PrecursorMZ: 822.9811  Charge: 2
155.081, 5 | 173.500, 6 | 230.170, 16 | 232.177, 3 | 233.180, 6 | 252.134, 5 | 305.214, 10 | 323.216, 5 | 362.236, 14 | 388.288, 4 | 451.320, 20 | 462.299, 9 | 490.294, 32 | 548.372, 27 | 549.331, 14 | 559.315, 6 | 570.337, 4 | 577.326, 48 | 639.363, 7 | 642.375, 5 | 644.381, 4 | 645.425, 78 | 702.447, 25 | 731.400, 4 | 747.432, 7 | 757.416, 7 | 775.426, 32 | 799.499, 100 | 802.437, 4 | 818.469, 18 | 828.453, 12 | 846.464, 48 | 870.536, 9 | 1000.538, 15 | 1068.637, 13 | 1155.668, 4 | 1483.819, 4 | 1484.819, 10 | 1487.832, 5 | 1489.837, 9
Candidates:
  (tmtpro)-GQSPTAPGPPK(tmtpro)	confident
Calculated mass: 1643.9492 Da | Matched intensity: 85% | Protein: Microtubule-associated protein 6 (Map6, Q63560) | Organism: Rattus norvegicus
Marked peaks: 155.081 [internal PG], 252.134 [internal PGP], 305.214 [intact tag], 362.236 [b1], 451.320 [y1], 462.299 [a2], 490.294 [b2], 548.372 [y2], 549.331 [a3], 559.315 [b3-H2O], 577.326 [b3], 645.425 [y3], 702.447 [y4], 747.432 [a5], 757.416 [b5-H2O], 775.426 [b5], 799.499 [y5], 818.469 [a6], 828.453 [b6-H2O], 846.464 [b6], 870.536 [y6], 1000.538 [b8], 1068.637 [y8], 1155.668 [y9]

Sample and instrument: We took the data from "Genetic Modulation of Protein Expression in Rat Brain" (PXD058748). The sample material stems from Rattus norvegicus. The sample: material: whole brain. Protein cleavage by trypsin. Instrument and fragmentation method: Orbitrap Fusion, HCD.